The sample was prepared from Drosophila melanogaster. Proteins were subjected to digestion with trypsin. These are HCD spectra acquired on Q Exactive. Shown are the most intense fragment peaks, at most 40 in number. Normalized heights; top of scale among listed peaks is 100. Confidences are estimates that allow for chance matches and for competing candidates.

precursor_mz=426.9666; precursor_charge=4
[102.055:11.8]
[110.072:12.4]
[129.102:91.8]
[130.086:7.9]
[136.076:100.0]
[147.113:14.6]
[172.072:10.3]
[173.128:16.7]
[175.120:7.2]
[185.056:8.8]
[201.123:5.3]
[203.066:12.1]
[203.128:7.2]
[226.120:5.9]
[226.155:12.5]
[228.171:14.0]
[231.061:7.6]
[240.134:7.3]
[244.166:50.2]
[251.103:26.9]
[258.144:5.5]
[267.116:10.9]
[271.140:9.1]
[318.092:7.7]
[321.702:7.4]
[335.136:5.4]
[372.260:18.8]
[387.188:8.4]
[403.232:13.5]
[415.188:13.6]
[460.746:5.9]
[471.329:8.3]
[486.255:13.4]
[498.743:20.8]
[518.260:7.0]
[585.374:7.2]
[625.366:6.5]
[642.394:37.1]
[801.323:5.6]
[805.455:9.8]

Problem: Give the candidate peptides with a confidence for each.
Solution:
  VKEEPSDDYGNVKPK: almost certain

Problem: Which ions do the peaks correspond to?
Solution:
ion	m/z
imm E	102.06
y1-H2O	129.10
y1-NH3	130.09
imm Y	136.08
y1	147.11
GN internal	172.07
SD-H2O internal	185.06
SD internal	203.07
y2-H2O	226.16
b2	228.17
DD internal	231.06
KE-H2O internal	240.13
y2	244.17
KE internal	258.14
GNV internal	271.14
SDD internal	318.09
y6++	321.70
YGN internal	335.14
y3	372.26
KEE internal	387.19
y7++	403.23
y8++	460.75
y4	471.33
b4	486.26
y9++	518.26
y5	585.37
y6-NH3	625.37
y6	642.39
y7	805.46

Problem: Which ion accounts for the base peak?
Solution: m/z 136.076, ion imm Y, the immonium ion of tyrosine.